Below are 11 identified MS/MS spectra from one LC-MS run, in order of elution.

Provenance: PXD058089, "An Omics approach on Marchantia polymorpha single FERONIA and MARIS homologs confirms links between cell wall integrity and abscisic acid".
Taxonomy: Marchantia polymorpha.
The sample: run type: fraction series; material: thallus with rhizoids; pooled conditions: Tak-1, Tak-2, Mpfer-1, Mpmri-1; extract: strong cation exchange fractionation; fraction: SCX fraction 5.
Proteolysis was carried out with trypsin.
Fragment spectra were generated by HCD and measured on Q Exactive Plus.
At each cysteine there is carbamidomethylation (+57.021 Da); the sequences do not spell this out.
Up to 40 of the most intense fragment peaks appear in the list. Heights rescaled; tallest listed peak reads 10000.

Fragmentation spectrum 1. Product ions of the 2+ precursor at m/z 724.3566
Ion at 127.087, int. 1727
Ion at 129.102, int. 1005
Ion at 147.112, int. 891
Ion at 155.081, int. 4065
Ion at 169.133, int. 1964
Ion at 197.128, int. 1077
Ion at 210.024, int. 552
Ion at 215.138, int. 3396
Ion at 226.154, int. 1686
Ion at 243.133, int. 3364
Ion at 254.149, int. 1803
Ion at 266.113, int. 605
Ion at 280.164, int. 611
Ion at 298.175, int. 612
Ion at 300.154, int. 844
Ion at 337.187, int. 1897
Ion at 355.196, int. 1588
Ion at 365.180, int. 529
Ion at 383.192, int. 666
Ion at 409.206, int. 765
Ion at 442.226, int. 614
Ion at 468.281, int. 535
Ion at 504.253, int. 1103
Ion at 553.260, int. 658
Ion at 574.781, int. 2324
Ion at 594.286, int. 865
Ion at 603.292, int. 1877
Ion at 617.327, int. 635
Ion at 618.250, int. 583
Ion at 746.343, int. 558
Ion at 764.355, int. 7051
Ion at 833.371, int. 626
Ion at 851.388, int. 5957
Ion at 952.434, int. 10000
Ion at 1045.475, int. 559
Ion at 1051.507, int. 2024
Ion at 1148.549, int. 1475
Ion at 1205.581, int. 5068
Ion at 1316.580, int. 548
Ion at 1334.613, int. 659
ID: IEGPVTSPNGSFDK
Confidence: almost certain
Share of listed intensity explained: 87%
Backbone bonds with an ion: 10 of 13
Precursor neutral mass: 1446.699 Da
Stretches of unproven order: P8-N9, G10-S11, F12-D13
Matched peaks:
- 127.087: internal GP-CO
- 129.102: y1-H2O
- 147.112: y1
- 155.081: internal GP
- 169.133: internal PV-CO
- 197.128: internal PV
- 215.138: a2
- 243.133: b2
- 254.149: internal GPV
- 280.164: internal PVT-H2O
- 298.175: internal PVT
- 300.154: b3
- 355.196: internal GPVT
- 383.192: internal EGPV
- 409.206: y3
- 553.260: y5
- 574.781: y11++
- 594.286: y12-H2O++
- 603.292: y12++
- 618.250: internal PNGSFD
- 746.343: y7-H2O
- 764.355: y7
- 833.371: y8-H2O
- 851.388: y8
- 952.434: y9
- 1051.507: y10
- 1148.549: y11
- 1205.581: y12
- 1334.613: y13

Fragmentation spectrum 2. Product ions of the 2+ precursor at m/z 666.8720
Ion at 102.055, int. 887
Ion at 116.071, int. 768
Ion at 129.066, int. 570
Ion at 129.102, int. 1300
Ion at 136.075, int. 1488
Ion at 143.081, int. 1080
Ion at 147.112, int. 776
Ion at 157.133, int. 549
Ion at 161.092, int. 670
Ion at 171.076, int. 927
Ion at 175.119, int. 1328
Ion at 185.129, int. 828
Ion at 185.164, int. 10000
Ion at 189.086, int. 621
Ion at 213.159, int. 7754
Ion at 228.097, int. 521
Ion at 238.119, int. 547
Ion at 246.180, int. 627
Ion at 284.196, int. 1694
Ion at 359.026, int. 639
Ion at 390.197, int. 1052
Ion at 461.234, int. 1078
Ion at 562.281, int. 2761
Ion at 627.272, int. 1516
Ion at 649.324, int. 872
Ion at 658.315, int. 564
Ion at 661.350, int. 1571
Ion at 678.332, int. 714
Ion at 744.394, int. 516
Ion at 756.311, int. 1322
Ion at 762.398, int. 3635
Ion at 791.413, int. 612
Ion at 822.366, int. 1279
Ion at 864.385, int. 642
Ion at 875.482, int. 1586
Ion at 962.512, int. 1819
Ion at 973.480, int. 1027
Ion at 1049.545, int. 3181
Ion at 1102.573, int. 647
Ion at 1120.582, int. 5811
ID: VLASSLTVTANEK
Confidence: almost certain
Share of listed intensity explained: 72%
Backbone bonds with an ion: 10 of 12
Precursor neutral mass: 1331.729 Da
Stretches of unproven order: V1-L2, N11-E12
Matched peaks:
- 102.055: Imm-E
- 129.102: y1-H2O
- 147.112: y1
- 157.133: internal LA-CO
- 185.129: internal LA
- 185.164: a2
- 213.159: b2
- 284.196: b3
- 390.197: y3
- 461.234: y4
- 562.281: y5
- 661.350: y6
- 744.394: y7-H2O
- 762.398: y7
- 875.482: y8
- 962.512: y9
- 1049.545: y10
- 1102.573: y11-H2O
- 1120.582: y11

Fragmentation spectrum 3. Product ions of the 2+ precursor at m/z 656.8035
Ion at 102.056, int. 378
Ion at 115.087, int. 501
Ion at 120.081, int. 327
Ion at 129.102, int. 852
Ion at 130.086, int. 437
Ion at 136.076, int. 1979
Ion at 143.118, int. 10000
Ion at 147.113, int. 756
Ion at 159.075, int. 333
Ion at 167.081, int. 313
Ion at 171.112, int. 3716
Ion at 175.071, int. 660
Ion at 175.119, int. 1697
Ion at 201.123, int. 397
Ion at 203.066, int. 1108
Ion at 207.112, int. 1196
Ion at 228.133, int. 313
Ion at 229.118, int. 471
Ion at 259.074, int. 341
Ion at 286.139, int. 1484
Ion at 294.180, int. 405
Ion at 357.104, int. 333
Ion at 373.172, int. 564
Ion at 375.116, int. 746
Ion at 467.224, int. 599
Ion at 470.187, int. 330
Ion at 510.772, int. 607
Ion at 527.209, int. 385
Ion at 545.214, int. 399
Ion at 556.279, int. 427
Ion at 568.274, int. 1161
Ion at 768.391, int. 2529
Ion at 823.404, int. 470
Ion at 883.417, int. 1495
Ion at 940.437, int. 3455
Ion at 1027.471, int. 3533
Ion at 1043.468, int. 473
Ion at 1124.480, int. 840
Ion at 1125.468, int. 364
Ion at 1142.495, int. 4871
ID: GIDSGDLSTYER
Confidence: almost certain
Share of listed intensity explained: 84%
Backbone bonds with an ion: 8 of 11
Precursor neutral mass: 1311.592 Da
Stretches of unproven order: G1-I2, L7-S8, Y10-E11
Matched peaks:
- 102.056: Imm-E
- 136.076: Imm-Y
- 143.118: a2
- 171.112: b2
- 175.071: internal DS-CO
- 175.119: y1
- 201.123: internal LS
- 203.066: internal DS
- 229.118: internal ID
- 286.139: b3
- 373.172: b4
- 375.116: internal DSGD
- 467.224: y3
- 527.209: b6-H2O
- 545.214: b6
- 568.274: y4
- 768.391: y6
- 883.417: y7
- 940.437: y8
- 1027.471: y9
- 1124.480: y10-H2O
- 1125.468: y10-NH3
- 1142.495: y10

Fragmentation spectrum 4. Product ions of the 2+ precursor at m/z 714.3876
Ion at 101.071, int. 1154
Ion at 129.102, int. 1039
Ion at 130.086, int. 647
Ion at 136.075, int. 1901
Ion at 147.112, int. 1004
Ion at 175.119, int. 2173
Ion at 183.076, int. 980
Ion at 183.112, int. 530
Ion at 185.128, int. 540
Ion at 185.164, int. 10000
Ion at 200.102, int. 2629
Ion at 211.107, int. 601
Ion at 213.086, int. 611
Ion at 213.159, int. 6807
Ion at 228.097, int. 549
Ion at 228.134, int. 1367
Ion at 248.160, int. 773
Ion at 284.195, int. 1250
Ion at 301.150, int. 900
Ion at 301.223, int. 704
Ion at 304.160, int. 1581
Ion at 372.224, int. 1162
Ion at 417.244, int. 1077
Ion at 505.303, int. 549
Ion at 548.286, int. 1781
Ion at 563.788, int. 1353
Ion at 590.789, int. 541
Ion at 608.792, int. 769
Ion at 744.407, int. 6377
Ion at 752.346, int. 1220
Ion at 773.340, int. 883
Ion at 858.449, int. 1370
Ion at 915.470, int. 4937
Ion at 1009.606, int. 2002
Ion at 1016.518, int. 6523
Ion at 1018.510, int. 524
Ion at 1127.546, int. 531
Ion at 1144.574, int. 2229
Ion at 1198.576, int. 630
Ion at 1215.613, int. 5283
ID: VIAQTGNPVMIER
Confidence: almost certain
Share of listed intensity explained: 76%
Backbone bonds with an ion: 10 of 12
Precursor neutral mass: 1426.761 Da
Stretches of unproven order: V1-I2, P8-V9
Matched peaks:
- 101.071: Imm-Q
- 175.119: y1
- 185.128: internal IA
- 185.164: a2
- 200.102: internal AQ
- 213.159: b2
- 284.195: b3
- 301.150: internal AQT
- 304.160: y2
- 417.244: y3
- 548.286: y4
- 563.788: y10-H2O++
- 744.407: y6
- 858.449: y7
- 915.470: y8
- 1016.518: y9
- 1127.546: y10-NH3
- 1144.574: y10
- 1198.576: y11-NH3
- 1215.613: y11

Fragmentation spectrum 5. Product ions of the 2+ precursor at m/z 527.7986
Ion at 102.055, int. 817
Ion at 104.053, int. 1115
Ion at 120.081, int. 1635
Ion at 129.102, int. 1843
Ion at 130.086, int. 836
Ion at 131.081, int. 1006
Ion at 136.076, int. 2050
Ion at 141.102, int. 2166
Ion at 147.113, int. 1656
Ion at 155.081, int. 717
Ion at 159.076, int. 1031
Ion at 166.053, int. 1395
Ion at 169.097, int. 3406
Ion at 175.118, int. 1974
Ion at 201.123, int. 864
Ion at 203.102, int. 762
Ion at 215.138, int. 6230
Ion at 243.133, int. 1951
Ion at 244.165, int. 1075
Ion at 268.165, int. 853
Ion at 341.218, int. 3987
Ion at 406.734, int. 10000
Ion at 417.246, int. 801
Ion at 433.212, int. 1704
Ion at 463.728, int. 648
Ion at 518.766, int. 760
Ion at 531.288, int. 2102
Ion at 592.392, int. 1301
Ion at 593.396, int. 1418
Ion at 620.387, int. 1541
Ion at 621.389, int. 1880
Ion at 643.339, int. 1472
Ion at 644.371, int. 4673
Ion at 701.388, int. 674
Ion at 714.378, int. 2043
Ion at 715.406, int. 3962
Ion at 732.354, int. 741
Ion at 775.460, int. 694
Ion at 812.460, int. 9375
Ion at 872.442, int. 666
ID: LEPALNLER
Confidence: almost certain
Share of listed intensity explained: 61%
Backbone bonds with an ion: 6 of 8
Precursor neutral mass: 1053.583 Da
Stretches of unproven order: L1-E2, L7-E8
Matched peaks:
- 102.055: Imm-E
- 141.102: internal PA-CO
- 169.097: internal PA
- 175.118: y1
- 215.138: a2
- 243.133: b2
- 341.218: internal LNL
- 406.734: y7++
- 417.246: y3
- 531.288: y4
- 644.371: y5
- 715.406: y6
- 812.460: y7

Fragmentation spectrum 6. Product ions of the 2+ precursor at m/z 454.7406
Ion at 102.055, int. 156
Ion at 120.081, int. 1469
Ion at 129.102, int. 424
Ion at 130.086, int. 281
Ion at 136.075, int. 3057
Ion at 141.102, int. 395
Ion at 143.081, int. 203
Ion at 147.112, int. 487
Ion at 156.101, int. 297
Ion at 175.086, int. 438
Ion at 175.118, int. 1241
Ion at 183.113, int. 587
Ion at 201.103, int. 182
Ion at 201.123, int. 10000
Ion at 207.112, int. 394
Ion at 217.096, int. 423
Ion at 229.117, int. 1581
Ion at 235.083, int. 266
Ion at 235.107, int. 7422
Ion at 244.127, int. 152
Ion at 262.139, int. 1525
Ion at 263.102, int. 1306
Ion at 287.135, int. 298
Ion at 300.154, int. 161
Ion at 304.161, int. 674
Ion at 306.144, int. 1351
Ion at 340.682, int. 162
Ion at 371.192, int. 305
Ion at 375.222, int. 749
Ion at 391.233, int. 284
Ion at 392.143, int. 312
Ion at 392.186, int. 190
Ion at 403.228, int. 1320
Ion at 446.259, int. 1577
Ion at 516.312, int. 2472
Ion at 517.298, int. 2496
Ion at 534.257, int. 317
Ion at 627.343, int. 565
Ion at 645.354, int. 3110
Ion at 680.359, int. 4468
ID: DLYAALDK
Confidence: almost certain
Share of listed intensity explained: 70%
Backbone bonds with an ion: 6 of 7
Precursor neutral mass: 907.467 Da
Stretches of unproven order: D1-L2
Matched peaks:
- 129.102: y1-H2O
- 130.086: y1-NH3
- 136.075: Imm-Y
- 143.081: internal AA
- 147.112: y1
- 201.123: a2
- 207.112: internal YA-CO
- 229.117: b2
- 235.107: internal YA
- 244.127: y2-H2O
- 262.139: y2
- 300.154: internal ALD
- 306.144: internal YAA
- 340.682: y6++
- 371.192: internal AALD
- 375.222: y3
- 392.186: b3
- 446.259: y4
- 517.298: y5
- 534.257: b5
- 680.359: y6
Apparently also in the isolation window: DFELVER, charge 2, m/z 454.23; its peaks: y1 175.118, b2 263.102, y2 304.161, b3 392.143, y3 403.228, y4 516.312, y5 645.354

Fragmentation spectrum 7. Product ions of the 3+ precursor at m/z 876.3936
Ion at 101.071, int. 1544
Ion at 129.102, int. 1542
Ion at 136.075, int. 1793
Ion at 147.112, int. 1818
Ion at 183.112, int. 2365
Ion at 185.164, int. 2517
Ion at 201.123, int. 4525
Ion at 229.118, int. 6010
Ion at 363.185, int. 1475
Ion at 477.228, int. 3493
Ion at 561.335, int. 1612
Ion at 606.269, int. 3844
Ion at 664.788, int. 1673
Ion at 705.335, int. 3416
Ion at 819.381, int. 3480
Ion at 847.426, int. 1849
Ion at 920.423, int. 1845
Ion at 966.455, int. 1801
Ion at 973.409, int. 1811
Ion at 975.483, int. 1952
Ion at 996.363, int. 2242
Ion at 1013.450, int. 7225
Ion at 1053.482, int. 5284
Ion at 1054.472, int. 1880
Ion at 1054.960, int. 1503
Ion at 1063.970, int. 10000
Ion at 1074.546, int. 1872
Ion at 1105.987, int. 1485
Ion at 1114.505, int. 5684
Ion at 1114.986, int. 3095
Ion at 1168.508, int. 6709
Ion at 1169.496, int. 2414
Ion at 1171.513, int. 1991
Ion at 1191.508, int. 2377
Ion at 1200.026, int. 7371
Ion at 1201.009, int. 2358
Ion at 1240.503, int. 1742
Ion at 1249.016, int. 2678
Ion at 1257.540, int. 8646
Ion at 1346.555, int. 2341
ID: IDGNTTGEDRESAIDSFNVENSEK
Confidence: almost certain
Share of listed intensity explained: 74%
Backbone bonds with an ion: 16 of 23
Precursor neutral mass: 2626.159 Da
Stretches of unproven order: G7-E8, D9-I14, S22-E23
Matched peaks:
- 129.102: y1-H2O
- 147.112: y1
- 201.123: a2
- 229.118: b2
- 363.185: y3
- 477.228: y4
- 606.269: y5
- 664.788: b13-H2O++
- 705.335: y6
- 819.381: y7
- 920.423: y16++
- 966.455: y8
- 1013.450: y18++
- 1053.482: y9
- 1054.960: y19-H2O++
- 1063.970: y19++
- 1105.987: y20-NH3++
- 1114.505: y20++
- 1168.508: y10
- 1171.513: y21++
- 1191.508: y22-NH3++
- 1200.026: y22++
- 1249.016: y23-NH3++
- 1257.540: y23++

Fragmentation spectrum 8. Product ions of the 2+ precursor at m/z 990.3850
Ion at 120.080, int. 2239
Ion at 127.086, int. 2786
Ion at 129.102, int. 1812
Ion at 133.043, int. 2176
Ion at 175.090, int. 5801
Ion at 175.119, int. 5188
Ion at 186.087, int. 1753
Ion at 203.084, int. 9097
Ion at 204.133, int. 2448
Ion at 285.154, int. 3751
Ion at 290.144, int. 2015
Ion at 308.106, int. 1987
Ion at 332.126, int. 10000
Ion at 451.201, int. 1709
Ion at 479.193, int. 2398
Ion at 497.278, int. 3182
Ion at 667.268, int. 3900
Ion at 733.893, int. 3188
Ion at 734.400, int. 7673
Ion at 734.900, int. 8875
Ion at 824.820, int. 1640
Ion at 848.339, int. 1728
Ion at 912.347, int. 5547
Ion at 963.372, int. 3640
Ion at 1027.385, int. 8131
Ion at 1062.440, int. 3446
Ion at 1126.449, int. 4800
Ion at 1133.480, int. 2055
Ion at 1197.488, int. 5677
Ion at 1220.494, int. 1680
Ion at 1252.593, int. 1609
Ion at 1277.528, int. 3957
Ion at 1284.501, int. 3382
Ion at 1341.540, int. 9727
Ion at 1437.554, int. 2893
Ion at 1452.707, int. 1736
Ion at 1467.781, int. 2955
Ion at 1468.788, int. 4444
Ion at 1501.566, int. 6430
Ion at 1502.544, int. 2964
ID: AMEFCGSAVDNMTM[Oxidation]EDR
Confidence: highly likely
Share of listed intensity explained: 59%
Backbone bonds with an ion: 12 of 16
Precursor neutral mass: 1978.755 Da
Stretches of unproven order: A1-M2, N11-M12, T13-E15
Matched peaks:
- 120.080: Imm-F
- 133.043: Imm-C(cam)
- 175.090: a2
- 175.119: y1
- 203.084: b2
- 290.144: y2
- 308.106: internal FC
- 332.126: b3
- 451.201: a4
- 479.193: b4
- 667.268: y5
- 824.820: y14++
- 912.347: y7
- 1027.385: y8
- 1126.449: y9
- 1133.480: y10-CH4SO
- 1197.488: y10
- 1284.501: y11
- 1341.540: y12
- 1501.566: y13

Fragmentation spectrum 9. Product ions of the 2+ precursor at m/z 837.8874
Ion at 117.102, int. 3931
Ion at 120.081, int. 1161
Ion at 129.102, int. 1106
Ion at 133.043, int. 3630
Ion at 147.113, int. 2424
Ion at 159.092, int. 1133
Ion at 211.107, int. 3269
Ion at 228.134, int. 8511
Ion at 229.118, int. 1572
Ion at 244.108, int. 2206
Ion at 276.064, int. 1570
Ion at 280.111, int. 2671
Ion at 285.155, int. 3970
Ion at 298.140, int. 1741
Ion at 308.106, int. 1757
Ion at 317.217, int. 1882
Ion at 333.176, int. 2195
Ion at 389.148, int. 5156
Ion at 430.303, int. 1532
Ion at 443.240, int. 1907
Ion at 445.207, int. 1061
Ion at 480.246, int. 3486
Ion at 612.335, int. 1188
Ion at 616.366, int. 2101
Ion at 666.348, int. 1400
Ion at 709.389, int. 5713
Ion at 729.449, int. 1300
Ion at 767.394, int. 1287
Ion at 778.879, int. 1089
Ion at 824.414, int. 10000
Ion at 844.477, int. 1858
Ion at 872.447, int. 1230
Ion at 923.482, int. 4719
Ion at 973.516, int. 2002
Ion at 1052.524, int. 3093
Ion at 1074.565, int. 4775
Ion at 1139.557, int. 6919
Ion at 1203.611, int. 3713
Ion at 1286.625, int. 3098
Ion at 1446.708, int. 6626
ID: IDCFSEVGTSVFGEK
Confidence: almost certain
Share of listed intensity explained: 50%
Backbone bonds with an ion: 11 of 14
Precursor neutral mass: 1673.760 Da
Stretches of unproven order: I1-D2, S10-V11, G13-E14
Matched peaks:
- 120.081: Imm-F
- 129.102: y1-H2O
- 133.043: Imm-C(cam)
- 147.113: y1
- 211.107: b2-H2O
- 229.118: b2
- 276.064: internal DC
- 280.111: internal CF-CO
- 308.106: internal CF
- 333.176: y3
- 389.148: b3
- 480.246: y4
- 666.348: y6
- 767.394: y7
- 824.414: y8
- 923.482: y9
- 1052.524: y10
- 1139.557: y11
- 1286.625: y12
Apparently also in the isolation window: VQGWETEDLGEIAVK, charge 2, m/z 837.42; its peaks: b2 228.134, b3 285.155, y3 317.217, y4 430.303, y6 616.366, y7 729.449, y8 844.477, y9 973.516, y10 1074.565, y11 1203.611, y13 1446.708

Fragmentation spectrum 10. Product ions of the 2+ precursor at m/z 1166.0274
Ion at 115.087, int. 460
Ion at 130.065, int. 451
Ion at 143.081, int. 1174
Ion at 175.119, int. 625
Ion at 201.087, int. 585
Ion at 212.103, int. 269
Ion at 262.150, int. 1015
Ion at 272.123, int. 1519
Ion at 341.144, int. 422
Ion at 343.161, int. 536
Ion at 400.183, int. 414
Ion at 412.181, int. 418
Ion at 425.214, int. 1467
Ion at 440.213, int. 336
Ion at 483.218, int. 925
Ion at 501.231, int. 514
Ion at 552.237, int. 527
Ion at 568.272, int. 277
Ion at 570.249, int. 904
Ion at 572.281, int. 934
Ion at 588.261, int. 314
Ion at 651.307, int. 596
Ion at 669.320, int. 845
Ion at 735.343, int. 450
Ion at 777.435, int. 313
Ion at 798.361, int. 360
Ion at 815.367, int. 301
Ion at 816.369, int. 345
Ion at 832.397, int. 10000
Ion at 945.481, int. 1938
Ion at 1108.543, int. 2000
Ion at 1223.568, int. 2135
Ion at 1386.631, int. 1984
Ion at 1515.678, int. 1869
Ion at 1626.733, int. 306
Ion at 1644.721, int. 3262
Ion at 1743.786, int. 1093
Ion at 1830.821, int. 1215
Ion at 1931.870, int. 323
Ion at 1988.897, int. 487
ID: AAEAGTSVEEYDYLPYFYSR
Confidence: almost certain
Share of listed intensity explained: 91%
Backbone bonds with an ion: 18 of 19
Precursor neutral mass: 2330.040 Da
Stretches of unproven order: none
Matched peaks:
- 115.087: a2
- 143.081: b2
- 175.119: y1
- 201.087: internal AE
- 262.150: y2
- 272.123: b3
- 343.161: b4
- 400.183: b5
- 425.214: y3
- 483.218: b6-H2O
- 501.231: b6
- 570.249: b7-H2O
- 572.281: y4
- 588.261: b7
- 669.320: b8-H2O
- 735.343: y5
- 798.361: b9-H2O
- 815.367: y6-NH3
- 816.369: b9
- 832.397: y6
- 945.481: y7
- 1108.543: y8
- 1223.568: y9
- 1386.631: y10
- 1515.678: y11
- 1644.721: y12
- 1743.786: y13
- 1830.821: y14
- 1931.870: y15
- 1988.897: y16

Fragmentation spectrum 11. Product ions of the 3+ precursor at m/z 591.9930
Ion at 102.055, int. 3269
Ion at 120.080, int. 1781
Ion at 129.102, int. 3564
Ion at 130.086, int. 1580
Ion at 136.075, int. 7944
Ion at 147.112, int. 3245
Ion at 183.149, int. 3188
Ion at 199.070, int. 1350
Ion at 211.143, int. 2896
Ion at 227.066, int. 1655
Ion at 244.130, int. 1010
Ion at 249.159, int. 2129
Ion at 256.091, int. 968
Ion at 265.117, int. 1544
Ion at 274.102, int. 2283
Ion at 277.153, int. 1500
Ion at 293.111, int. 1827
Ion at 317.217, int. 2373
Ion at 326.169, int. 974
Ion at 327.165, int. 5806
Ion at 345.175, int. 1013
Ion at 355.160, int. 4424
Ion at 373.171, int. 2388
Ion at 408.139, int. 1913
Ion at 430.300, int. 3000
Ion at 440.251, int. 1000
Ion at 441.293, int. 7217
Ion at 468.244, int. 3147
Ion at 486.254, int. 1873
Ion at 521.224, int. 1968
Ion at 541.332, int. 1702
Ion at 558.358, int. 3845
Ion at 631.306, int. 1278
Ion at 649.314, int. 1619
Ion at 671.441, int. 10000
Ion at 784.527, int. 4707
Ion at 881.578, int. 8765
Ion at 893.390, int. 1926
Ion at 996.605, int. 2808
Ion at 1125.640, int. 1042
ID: ESGVLYEDPLIQIGIK
Confidence: almost certain
Share of listed intensity explained: 91%
Backbone bonds with an ion: 12 of 15
Precursor neutral mass: 1772.957 Da
Stretches of unproven order: E1-G3, G14-I15
Matched peaks:
- 102.055: a1
- 129.102: y1-H2O
- 130.086: y1-NH3
- 136.075: Imm-Y
- 147.112: y1
- 183.149: internal PL-CO
- 199.070: b2-H2O
- 211.143: internal PL
- 244.130: internal SGV
- 249.159: internal LY-CO
- 256.091: b3-H2O
- 265.117: internal YE-CO
- 274.102: b3
- 277.153: internal LY
- 293.111: internal YE
- 317.217: y3
- 326.169: internal DPL
- 345.175: a4
- 355.160: b4-H2O
- 373.171: b4
- 408.139: internal YED
- 430.300: y4
- 441.293: y8++
- 468.244: b5-H2O
- 486.254: b5
- 521.224: internal LYED
- 541.332: y5-NH3
- 558.358: y5
- 631.306: b6-H2O
- 649.314: b6
- 671.441: y6
- 784.527: y7
- 881.578: y8
- 893.390: b8
- 996.605: y9
- 1125.640: y10